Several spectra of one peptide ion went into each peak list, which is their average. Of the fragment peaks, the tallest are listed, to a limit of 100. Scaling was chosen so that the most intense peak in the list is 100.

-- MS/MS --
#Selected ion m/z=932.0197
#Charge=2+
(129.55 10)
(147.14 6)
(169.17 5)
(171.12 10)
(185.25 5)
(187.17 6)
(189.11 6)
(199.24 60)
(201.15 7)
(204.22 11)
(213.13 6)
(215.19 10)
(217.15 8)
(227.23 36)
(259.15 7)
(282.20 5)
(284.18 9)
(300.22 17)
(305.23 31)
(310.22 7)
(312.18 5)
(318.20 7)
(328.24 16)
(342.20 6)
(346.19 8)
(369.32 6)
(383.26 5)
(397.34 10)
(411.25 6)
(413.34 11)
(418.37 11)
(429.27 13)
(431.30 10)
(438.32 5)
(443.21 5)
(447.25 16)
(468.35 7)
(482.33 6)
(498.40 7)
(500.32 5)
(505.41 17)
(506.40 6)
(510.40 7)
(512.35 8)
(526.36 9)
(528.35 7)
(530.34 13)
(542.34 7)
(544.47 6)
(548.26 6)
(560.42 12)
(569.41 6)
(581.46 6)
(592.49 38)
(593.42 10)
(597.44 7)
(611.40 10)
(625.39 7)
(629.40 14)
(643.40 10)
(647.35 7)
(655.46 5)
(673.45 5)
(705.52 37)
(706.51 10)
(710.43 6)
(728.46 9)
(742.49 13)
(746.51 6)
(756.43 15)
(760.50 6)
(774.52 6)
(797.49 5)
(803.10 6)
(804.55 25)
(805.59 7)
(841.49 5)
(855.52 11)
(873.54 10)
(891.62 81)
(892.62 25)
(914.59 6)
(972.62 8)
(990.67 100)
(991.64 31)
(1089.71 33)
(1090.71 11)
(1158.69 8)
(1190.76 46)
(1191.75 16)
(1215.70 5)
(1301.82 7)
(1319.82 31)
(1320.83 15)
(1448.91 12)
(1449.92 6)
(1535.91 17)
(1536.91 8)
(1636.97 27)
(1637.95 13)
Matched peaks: y1 = 147.14, y2 = 204.22, y3 = 305.23, y4 = 418.37, y5 = 505.41, y6 = 592.49, y7 = 705.52, y8 = 804.55, y9 = 891.62, y10 = 990.67, y11 = 1089.71, y12 = 1190.76, y13 = 1319.82, y14 = 1448.91, y15 = 1535.91, y16 = 1636.97, b2 = 227.23, b3 = 328.24, b5 = 544.47, b6 = 673.45, b7 = 774.52, b8 = 873.54, b11 = 1158.69, y2-17 = 187.17, y13-18 = 1301.82, b3-18 = 310.22, b4-18 = 397.34, b5-18 = 526.36, b6-18 = 655.46, b7-18 = 756.43, b8-18 = 855.52, a2 = 199.24, a3 = 300.22, a7 = 746.51, y5 13C = 506.40, y6 13C = 593.42, y7 13C = 706.51, y8 13C = 805.59, y9 13C = 892.62, y10 13C = 991.64, y11 13C = 1090.71, y12 13C = 1191.75, y13 13C = 1320.83, y14 13C = 1449.92, y15 13C = 1536.91, y16 13C = 1637.95
Peptide candidates:
  IITSEETVVSVLSSITGK: almost certain
Chemical formula: C81H143N19O30; Explained intensity: 69%; Bonds covered: 16 of 17

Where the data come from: Sample from Zea mays. Ion dissociation was performed by HCD. MS2 resolution: low (0.5 m/z tolerance).